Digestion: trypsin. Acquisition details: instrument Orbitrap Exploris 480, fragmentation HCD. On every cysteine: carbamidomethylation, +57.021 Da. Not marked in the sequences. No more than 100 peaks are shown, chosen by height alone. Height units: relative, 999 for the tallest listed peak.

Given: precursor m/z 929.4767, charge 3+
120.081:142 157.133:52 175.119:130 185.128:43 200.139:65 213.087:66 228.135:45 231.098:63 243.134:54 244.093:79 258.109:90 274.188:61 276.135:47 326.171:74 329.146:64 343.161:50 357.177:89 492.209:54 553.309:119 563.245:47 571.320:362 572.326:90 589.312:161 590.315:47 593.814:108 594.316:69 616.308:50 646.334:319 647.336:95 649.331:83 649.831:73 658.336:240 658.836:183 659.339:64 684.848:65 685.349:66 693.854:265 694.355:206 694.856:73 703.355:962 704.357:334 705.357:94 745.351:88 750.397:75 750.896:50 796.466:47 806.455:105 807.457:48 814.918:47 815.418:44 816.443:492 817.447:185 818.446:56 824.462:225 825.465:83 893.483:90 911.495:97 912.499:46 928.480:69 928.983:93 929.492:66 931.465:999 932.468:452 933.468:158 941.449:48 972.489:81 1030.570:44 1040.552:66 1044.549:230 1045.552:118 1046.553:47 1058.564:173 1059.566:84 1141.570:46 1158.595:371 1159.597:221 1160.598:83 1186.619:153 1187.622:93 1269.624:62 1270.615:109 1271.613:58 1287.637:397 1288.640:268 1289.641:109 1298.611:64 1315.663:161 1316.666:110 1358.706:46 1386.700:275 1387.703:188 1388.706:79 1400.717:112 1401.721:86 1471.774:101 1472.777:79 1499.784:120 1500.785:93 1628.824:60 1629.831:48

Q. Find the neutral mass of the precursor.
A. 2785.408 Da = 3 × (m/z − 1.00728).

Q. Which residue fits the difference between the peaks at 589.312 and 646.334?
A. For a gap of 57.022, the match is glycine (G), with residue mass 57.021.

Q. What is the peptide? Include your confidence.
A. ETIARPGVSFQEAIENIDIGGPSMVR
Posterior probability: 0.99

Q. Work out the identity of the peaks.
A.
y1 175.12
y2 274.19
y5 589.31
y6 646.33
y7 703.36
y8 816.44
y9 931.47
y10 1044.55
y11 1158.60
y12 1287.64
y13 1400.72
b2 231.10
b5 571.32
b8 824.46
b9 911.50
b10 1058.56
b11 1186.62
b11^2 593.81
b12 1315.66
b12^2 658.34
b13 1386.70
b13^2 693.85
b14 1499.78
b14^2 750.40
b15 1628.82
b15^2 814.92
y7-H2O 685.35
y11-NH3 1141.57
y12-H2O 1269.62
y12-NH3 1270.62
b2-H2O 213.09
b3-H2O 326.17
b5-H2O 553.31
b8-H2O 806.46
b9-H2O 893.48
b10-H2O 1040.55
b12-H2O^2 649.33
b13-H2O^2 684.85
a8 796.47
a10 1030.57
a13 1358.71
internal-IA-CO 157.13
internal-IA 185.13
internal-NI-CO 200.14
internal-NI 228.14
internal-IE 243.13
internal-EN 244.09
internal-QE 258.11
internal-FQ 276.14
internal-QEA 329.15
internal-NID 343.16
internal-IEN 357.18
internal-SFQE 492.21
internal-PGVSFQ 616.31
immonium F 120.08
b5+i 572.33
y5+i 590.32
b11^2+i 594.32
y6+i 647.34
b12-H2O^2+i 649.83
b12^2+i 658.84
b12^2+2i 659.34
b13^2+i 694.36
b13^2+2i 694.86
y7+i 704.36
y7+2i 705.36
b14^2+i 750.90
b8-H2O+i 807.46
b15^2+i 815.42
y8+i 817.45
y8+2i 818.45
b8+i 825.47
b9+i 912.50
y9+i 932.47
y9+2i 933.47
y10+i 1045.55
y10+2i 1046.55
b10+i 1059.57
y11+i 1159.60
y11+2i 1160.60
b11+i 1187.62
y12-NH3+i 1271.61
y12+i 1288.64
y12+2i 1289.64
b12+i 1316.67
b13+i 1387.70
b13+2i 1388.71
y13+i 1401.72
b14+i 1500.79
b15+i 1629.83

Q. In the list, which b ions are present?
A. b2, b5, b8, b9, b10, b11, b12, b13, b14 and b15.

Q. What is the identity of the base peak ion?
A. m/z 931.465 is due to y9, that is, the last 9 residues (DIGGPSMVR), charge 1+.